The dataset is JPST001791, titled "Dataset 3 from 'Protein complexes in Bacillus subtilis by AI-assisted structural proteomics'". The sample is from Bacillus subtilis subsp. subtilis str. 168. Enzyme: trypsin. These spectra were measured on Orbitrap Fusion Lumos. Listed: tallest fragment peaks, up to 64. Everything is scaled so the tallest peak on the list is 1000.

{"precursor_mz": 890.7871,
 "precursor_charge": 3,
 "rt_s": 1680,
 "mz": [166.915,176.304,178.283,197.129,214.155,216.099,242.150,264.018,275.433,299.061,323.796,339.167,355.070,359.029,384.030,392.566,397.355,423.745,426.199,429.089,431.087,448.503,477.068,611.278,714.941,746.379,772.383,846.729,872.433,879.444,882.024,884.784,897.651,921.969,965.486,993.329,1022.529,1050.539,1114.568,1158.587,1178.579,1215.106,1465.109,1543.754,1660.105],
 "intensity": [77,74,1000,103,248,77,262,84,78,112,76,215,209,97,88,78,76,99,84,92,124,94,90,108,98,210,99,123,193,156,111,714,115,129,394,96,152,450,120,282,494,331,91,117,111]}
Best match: QLNSQGLSVTVDHLGEFVNSAEVAR
P(correct): 90%
Modifications: none; Formula: C114H184N34O40; Mass error: -0.5 ppm; Share of listed intensity explained: 52%; Backbone bonds with an ion: 9 of 24; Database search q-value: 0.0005; Protein: Proline dehydrogenase 2 (putB, P94390); Location: 47-71; Measured neutral mass: 2669.339 Da; Residues the ladder does not order: Q1-L2, N3-S4, G6-L7, T10-V11, D12-L14, G15-V18, N19-R25
Labelled peaks: 746.38 -> y7, 1178.58 -> y11, 1543.75 -> y14, 772.38 -> y14^2, 872.43 -> y16^2, 921.97 -> y17^2, 965.49 -> y18^2, 1050.54 -> y20^2, 1114.57 -> y21^2, 1215.11 -> y23^2, 242.15 -> b2, 339.17 -> b3-17, 426.20 -> b4-17, 611.28 -> b6-17, 214.16 -> a2, 884.78 -> parent-18^3, 216.10 -> SQ internal